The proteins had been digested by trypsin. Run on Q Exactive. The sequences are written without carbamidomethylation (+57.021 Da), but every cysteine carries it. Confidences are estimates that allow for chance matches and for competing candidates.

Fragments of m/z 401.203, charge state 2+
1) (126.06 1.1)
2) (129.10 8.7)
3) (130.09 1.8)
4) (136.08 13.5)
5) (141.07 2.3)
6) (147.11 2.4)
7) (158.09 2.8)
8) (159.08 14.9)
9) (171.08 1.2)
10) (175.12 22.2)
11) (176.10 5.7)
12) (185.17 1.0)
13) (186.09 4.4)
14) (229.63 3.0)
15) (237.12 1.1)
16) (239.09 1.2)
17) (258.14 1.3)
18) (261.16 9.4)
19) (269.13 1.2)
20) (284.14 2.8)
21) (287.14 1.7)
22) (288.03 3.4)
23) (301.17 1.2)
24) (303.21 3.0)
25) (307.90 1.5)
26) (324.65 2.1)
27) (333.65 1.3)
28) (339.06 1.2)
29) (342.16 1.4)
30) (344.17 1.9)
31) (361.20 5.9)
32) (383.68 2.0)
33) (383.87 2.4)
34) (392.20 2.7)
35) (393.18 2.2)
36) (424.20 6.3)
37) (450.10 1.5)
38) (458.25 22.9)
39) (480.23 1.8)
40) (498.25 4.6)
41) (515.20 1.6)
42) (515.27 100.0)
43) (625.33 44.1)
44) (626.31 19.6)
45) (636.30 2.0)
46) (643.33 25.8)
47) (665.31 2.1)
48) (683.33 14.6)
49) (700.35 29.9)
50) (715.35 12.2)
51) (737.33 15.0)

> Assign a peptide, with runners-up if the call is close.
TGQGPWR
Est. probability: 99%

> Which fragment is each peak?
[(141.07, "b2-H2O+"), (158.09, "y1-NH3+"), (159.08, "b2+"), (175.12, "y1+"), (186.09, "internal GQ"), (258.14, "y4++"), (269.13, "b3-H2O+"), (284.14, "internal PW"), (287.14, "b3+"), (342.16, "y6-NH3++"), (344.17, "y2-NH3+"), (361.20, "y2+"), (392.20, "precursor-H2O++"), (458.25, "y3+"), (498.25, "y4-NH3+"), (515.27, "y4+"), (626.31, "y5-NH3+"), (643.33, "y5+"), (683.33, "y6-NH3+"), (700.35, "y6+")]

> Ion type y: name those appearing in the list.
y1, y2, y3, y4, y5 and y6.